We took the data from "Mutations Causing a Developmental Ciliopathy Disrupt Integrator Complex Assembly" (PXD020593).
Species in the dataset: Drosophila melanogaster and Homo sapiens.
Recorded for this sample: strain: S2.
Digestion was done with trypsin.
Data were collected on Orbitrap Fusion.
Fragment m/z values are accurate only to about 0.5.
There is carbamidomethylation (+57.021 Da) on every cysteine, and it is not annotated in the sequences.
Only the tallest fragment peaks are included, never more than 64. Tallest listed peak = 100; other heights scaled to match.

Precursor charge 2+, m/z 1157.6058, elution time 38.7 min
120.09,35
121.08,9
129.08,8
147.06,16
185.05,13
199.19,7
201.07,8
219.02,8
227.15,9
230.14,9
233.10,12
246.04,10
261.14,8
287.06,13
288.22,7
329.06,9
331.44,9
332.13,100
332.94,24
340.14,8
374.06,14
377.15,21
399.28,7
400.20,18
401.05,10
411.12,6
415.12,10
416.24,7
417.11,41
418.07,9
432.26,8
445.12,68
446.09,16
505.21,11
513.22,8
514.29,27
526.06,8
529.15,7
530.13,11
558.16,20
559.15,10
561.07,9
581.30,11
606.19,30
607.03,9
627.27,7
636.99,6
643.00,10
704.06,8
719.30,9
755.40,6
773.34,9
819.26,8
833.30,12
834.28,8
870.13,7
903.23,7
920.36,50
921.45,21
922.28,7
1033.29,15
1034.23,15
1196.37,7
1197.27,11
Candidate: LAFLLSQTDEYISNLTQMVK - 0.99
Modified residues: none | Molecular formula: C104H168N24O33S | Share of listed intensity explained: 57% | Source protein: ATP-dependent helicase brm (brm, P25439) | Residues: 591-610
Identified fragments:
147.06: y1
246.04: y2
377.15: y3
505.21: y4
606.19: y5
719.30: y6
833.30: y7
920.36: y8
1196.37: y10
185.05: b2
332.13: b3
445.12: b4
558.16: b5
773.34: b7
129.08: y1-H2O
903.23: y8-NH3
627.27: b6-H2O
755.40: b7-H2O
417.11: a4
120.09: F immonium
446.09: b4 M+1
607.03: y5 M+1
834.28: y7 M+1
921.45: y8 M+1